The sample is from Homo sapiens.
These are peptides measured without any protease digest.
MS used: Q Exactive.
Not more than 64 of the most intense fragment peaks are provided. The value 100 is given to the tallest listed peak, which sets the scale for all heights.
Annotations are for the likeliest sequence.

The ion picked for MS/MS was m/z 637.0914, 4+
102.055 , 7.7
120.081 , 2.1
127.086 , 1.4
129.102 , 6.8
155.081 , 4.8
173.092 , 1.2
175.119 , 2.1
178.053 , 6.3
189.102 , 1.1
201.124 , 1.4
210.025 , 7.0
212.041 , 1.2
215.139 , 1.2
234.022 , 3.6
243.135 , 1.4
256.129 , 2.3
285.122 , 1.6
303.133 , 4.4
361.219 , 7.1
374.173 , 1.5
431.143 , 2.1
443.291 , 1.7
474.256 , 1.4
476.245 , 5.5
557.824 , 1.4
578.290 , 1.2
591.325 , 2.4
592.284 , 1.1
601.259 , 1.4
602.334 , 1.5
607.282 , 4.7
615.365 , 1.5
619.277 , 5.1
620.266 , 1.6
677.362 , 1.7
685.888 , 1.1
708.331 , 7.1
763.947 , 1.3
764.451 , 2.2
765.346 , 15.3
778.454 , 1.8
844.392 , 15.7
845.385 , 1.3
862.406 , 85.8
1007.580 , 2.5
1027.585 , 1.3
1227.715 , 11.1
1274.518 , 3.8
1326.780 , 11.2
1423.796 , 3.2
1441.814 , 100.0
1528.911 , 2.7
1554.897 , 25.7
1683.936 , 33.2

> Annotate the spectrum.
immonium E: 102.055
b2-H2O: 155.081
b2: 173.092
y1: 175.119
int. LE-CO: 215.139
int. LE: 243.135
int. PGT: 256.129
y3: 361.219
y7-H2O²⁺: 374.173
y4: 476.245
b11²⁺: 557.824
b6: 578.290
y16³⁺: 591.325
y5: 607.282
b7: 677.362
y6: 708.331
y7: 765.346
y8-H2O: 844.392
y8-NH3: 845.385
y8: 862.406
b12: 1227.715
b13: 1326.780
b14-H2O: 1423.796
b14: 1441.814
b15: 1554.897
b16: 1683.936

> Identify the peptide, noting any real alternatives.
* ATGGKYVPRAILVDLEPGTMDSVR, 0.99

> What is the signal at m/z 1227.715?
At m/z 1227.715 the ion is b12, which denotes the first 12 residues (ATGGKYVPRAIL), charge 1+.

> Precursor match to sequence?
m/z calculated: 637.0915. Resulting error: -0.2 ppm.

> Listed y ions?
y1, y3, y4, y5, y6, y7, y8 and y16.